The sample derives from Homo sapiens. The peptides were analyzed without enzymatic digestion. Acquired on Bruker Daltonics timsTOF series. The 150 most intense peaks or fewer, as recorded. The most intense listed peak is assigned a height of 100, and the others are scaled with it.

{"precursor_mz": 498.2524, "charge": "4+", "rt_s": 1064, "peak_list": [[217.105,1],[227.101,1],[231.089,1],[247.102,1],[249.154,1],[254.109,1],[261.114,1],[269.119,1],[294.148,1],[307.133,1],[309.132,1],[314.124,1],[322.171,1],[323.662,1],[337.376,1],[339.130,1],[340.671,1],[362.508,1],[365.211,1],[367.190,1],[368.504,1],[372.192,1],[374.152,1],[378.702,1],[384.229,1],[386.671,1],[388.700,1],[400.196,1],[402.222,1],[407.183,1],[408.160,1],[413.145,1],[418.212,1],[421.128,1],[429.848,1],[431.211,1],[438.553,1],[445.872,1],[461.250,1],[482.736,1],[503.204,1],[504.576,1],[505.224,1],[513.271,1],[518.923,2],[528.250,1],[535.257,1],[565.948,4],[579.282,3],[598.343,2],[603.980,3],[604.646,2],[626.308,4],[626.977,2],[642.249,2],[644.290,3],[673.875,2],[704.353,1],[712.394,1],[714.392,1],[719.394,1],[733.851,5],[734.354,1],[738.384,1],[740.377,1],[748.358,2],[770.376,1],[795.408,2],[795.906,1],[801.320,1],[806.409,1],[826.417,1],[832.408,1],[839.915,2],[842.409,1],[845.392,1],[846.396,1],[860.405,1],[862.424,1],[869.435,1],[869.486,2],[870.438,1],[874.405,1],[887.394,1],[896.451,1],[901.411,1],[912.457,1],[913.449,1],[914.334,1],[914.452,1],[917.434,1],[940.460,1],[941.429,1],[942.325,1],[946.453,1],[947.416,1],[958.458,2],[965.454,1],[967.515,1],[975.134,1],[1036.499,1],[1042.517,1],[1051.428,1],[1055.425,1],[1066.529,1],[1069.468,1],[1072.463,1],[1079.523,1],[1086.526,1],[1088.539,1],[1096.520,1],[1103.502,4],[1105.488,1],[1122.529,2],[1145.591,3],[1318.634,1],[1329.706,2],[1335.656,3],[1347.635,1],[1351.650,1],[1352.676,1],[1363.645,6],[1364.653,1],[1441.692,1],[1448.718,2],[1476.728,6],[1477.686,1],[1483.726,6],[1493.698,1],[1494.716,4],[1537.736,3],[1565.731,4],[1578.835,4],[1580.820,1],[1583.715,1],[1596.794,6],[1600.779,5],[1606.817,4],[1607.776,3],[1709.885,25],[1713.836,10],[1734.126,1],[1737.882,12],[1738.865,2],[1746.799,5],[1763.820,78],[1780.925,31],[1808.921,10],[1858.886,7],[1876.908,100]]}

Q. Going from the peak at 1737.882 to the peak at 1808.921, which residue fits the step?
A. They sit 71.039 apart, and that matches alanine (A) (residue mass 71.037).

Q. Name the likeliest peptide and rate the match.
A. IIGGRESRPHSRPYMAY
Assignment confidence: 99%

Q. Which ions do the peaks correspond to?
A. 384.229 [IGGR internal], 400.196 [GGRE internal], 626.308 [y16^3], 673.875 [b12^2], 795.408 [b14-NH3^2], 795.906 [b14-NH3^2+i], 845.392 [y14-NH3^2], 869.435 [b15^2], 869.486 [b8], 887.394 [y7], 896.451 [b16-NH3^2], 1103.502 [y9-H2O], 1329.706 [b12-NH3], 1347.635 [y11-NH3], 1493.698 [y12], 1578.835 [a14], 1606.817 [b14], 1709.885 [a15], 1737.882 [b15], 1738.865 [b15+i], 1746.799 [y15-NH3], 1763.820 [y15], 1780.925 [a16], 1808.921 [b16], 1858.886 [y16-H2O], 1876.908 [y16]

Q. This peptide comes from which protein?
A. Cathepsin G (CTSG, P08311), residues 21 to 37.

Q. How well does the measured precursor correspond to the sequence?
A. Using the theoretical m/z of 498.2574, one obtains an error of -9.9 ppm.

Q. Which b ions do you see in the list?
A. b8, b12, b14, b15 and b16.